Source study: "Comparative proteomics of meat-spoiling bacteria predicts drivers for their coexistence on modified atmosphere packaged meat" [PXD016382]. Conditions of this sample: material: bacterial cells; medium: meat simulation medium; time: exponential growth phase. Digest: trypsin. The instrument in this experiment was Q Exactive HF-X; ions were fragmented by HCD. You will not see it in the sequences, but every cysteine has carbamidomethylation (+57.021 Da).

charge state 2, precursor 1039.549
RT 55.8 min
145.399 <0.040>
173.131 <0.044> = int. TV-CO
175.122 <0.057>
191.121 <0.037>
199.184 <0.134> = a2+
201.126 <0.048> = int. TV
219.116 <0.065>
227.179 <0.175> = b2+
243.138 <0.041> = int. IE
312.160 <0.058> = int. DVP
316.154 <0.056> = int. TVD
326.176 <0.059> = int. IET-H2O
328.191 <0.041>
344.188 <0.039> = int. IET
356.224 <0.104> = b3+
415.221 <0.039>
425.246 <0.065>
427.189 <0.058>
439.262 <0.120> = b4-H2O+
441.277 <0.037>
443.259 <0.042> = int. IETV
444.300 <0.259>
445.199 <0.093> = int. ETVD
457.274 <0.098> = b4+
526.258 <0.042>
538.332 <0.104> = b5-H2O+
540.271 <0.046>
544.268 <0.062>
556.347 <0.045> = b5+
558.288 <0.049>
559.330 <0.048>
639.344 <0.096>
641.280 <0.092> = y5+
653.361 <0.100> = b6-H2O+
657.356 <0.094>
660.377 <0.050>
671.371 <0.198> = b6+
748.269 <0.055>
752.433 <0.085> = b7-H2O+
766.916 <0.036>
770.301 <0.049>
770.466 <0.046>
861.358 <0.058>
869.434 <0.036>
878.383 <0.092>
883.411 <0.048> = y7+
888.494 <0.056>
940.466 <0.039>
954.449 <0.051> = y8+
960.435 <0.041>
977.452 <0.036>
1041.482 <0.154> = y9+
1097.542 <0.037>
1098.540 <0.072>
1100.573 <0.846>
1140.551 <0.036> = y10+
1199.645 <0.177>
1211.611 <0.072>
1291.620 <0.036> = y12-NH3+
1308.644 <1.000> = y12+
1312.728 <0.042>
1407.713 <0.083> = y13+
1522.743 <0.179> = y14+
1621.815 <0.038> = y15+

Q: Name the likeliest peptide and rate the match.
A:
* IIETVDVPAVSALECGNYK (90%)

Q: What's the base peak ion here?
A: The peak at m/z 1308.644 comes from y12+, that is, the last 12 residues (PAVSALECGNYK), charge 1+.